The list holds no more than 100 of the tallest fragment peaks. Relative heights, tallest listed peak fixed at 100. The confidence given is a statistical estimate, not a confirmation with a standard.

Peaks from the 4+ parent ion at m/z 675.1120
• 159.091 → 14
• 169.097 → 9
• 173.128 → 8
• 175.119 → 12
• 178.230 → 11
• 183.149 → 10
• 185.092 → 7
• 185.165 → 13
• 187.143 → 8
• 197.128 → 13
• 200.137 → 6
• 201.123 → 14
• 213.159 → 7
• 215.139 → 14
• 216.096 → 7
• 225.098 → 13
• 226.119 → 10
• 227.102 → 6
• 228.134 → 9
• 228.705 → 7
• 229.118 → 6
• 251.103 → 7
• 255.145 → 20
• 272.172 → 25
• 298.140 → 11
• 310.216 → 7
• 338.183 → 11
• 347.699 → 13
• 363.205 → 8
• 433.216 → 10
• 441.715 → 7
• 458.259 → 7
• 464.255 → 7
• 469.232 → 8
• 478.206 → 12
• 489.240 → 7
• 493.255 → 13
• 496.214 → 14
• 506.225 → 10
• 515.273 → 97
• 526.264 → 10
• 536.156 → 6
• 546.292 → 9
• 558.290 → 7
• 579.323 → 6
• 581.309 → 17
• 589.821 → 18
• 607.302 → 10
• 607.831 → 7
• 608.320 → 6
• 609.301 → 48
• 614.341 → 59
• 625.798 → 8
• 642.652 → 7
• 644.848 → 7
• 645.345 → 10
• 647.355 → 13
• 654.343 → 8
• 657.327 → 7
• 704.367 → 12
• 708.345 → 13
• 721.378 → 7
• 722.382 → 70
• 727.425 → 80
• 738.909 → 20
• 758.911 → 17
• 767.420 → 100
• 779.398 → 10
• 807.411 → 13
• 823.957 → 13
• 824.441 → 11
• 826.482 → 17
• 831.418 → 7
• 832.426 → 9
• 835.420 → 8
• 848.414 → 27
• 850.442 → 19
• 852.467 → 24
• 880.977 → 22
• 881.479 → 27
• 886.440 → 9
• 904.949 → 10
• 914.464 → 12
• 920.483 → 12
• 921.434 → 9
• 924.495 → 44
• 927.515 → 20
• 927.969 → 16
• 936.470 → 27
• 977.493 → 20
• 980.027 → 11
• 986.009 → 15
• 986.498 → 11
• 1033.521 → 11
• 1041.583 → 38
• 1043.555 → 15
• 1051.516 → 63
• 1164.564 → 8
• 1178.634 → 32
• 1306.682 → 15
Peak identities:
* 175.119 = y1 +R
* 272.172 = y2 +P
* 458.259 = y3 +W
* 515.273 = y4 +G
* 614.341 = y5 +V
* 727.425 = y6 +L
* 826.482 = y7 +V
* 1041.583 = y9 +NT
* 1178.634 = y10 +H
* 589.821 = y10^2
* 1306.682 = y11 +Q
* 738.909 = y13^2 +GL
* 767.420 = y14^2 +G
* 823.957 = y15^2 +L
* 852.467 = y16^2 +G
* 880.977 = y17^2 +G
* 924.495 = y18^2 +S
* 496.214 = b5
* 609.301 = b6 +L
* 722.382 = b7 +I
* 850.442 = b8 +Q
* 469.232 = b9^2 +S
* 1051.516 = b11 +GG
* 526.264 = b11^2
* 936.470 = b19^2
* 986.009 = b20^2 +V
* 255.145 = y2-NH3
* 581.309 = y10-NH3^2
* 644.848 = y11-H2O^2
* 645.345 = y11-NH3^2
* 758.911 = y14-NH3^2
* 980.027 = y19-NH3^2
* 478.206 = b5-H2O
* 704.367 = b7-H2O
* 832.426 = b8-H2O
* 489.240 = b10-NH3^2
* 1033.521 = b11-H2O
* 927.969 = b19-NH3^2
* 977.493 = b20-NH3^2
* 173.128 = internal TV-CO
* 185.165 = internal VL-CO
* 201.123 = internal TV
* 213.159 = internal VL
* 216.096 = internal QS
* 225.098 = internal SH
* 228.134 = internal GGL
* 338.183 = internal SHL
* 493.255 = internal LQHN
* 159.091 = immonium W
* 881.479 = y17^2 13C
Likeliest peptide: DGVSHLIQSGGLGGLQHNTVLVGWPR - 99%
Mods: none; Theoretical neutral mass: 2696.4147 Da; Order taken from the database: D1-H5, G14-L15, N18-T19

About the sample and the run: organism=Mus musculus. Experimental condition: strain: C57; material: sensorimotor cortex homogenate; treatment: monomeric alpha-synuclein (control); time: 3 months post-injection; extract: phosphopeptide enrichment (PolyMAC). The proteins had been digested by trypsin. The measurements used Orbitrap Fusion Lumos as the mass spectrometer and HCD for fragmentation.